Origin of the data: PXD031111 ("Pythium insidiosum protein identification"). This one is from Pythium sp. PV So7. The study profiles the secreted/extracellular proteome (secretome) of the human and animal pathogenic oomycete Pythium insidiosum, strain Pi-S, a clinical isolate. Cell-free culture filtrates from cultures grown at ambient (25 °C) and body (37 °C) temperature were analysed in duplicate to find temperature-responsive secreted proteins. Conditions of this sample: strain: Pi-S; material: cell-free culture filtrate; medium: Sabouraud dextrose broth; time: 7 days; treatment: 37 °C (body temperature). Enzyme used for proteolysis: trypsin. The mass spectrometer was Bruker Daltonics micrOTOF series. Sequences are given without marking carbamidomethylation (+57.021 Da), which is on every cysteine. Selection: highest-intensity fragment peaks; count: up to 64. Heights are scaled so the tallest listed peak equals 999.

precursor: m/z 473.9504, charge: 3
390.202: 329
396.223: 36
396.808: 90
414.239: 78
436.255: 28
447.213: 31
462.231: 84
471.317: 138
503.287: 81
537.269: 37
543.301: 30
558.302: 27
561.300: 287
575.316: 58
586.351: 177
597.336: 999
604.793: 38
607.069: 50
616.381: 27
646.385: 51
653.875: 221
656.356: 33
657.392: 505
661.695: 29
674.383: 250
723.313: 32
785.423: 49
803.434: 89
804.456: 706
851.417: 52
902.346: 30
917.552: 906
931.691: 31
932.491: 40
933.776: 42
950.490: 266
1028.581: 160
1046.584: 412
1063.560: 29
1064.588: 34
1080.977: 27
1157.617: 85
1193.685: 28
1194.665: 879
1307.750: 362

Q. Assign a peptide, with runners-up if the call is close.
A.
1) IIFELFADKVPK (confidence 0.99)

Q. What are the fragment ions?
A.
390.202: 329 internal-IFE
396.223: 36 none
396.808: 90 none
414.239: 78 none
436.255: 28 y(11)+++
447.213: 31 none
462.231: 84 none
471.317: 138 none
503.287: 81 b(4)+
537.269: 37 internal-FELF
543.301: 30 none
558.302: 27 none
561.300: 287 none
575.316: 58 none
586.351: 177 y(5)+
597.336: 999 y(10)++
604.793: 38 none
607.069: 50 none
616.381: 27 b(5)+
646.385: 51 none
653.875: 221 y(11)++
656.356: 33 none
657.392: 505 y(6)+
661.695: 29 none
674.383: 250 none
723.313: 32 none
785.423: 49 none
803.434: 89 none
804.456: 706 y(7)+
851.417: 52 none
902.346: 30 none
917.552: 906 y(8)+
931.691: 31 none
932.491: 40 none
933.776: 42 none
950.490: 266 none
1028.581: 160 y(9)-H2O+
1046.584: 412 y(9)+
1063.560: 29 none
1064.588: 34 none
1080.977: 27 none
1157.617: 85 none
1193.685: 28 none
1194.665: 879 none
1307.750: 362 none